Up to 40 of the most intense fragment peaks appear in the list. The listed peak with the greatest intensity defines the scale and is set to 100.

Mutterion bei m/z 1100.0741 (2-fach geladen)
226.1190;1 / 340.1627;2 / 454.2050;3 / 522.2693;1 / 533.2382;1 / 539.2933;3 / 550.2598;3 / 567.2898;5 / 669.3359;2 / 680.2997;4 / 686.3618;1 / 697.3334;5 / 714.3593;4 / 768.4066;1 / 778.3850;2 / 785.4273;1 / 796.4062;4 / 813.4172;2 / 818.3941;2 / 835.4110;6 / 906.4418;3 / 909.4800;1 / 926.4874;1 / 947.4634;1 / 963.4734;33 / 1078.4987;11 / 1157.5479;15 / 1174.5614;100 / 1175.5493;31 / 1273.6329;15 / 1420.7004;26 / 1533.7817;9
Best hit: LVPQNNLFVPNGAPVGEMFR
Conf.: good
Modified residues: none | Elemental formula: C100H155N27O27S | Theoretical neutral mass: 2198.1306 Da | Mass error: +1.4 ppm | Explained intensity: 74% | Backbone bonds with an ion: 7 of 19 | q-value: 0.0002 | Measured neutral mass: 2198.134 Da
Marked peaks: {"226.1190": "internal PQ", "340.1627": "internal PQN", "454.2050": "internal PQNN", "567.2898": "internal PQNNL", "714.3593": "internal PQNNLF", "835.4110": "y(7)", "906.4418": "y(8)", "909.4800": "b(8)-NH3", "963.4734": "y(9)", "1157.5479": "y(11)-NH3", "1174.5614": "y(11)", "1273.6329": "y(12)", "1420.7004": "y(13)", "1533.7817": "y(14)"}

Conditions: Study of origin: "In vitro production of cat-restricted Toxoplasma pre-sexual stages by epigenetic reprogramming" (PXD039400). The study covers Homo sapiens and Toxoplasma gondii RH. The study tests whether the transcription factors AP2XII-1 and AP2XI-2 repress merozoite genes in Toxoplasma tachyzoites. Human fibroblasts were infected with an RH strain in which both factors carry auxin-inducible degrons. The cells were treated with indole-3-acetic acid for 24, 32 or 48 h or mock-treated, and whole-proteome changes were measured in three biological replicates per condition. Experimental condition: strain: RH AP2XII-1 mAID / AP2XI-2 mAID; material: infected human foreskin fibroblast cells; genotype: AP2XII-1 and AP2XI-2 conditional double knockdown (auxin-inducible degron); treatment: indole-3-acetic acid (AP2 depletion); time: 48 h; medium: DMEM with 10% fetal bovine serum. The digesting enzyme was trypsin. What were the spectra measured on? Q Exactive HF.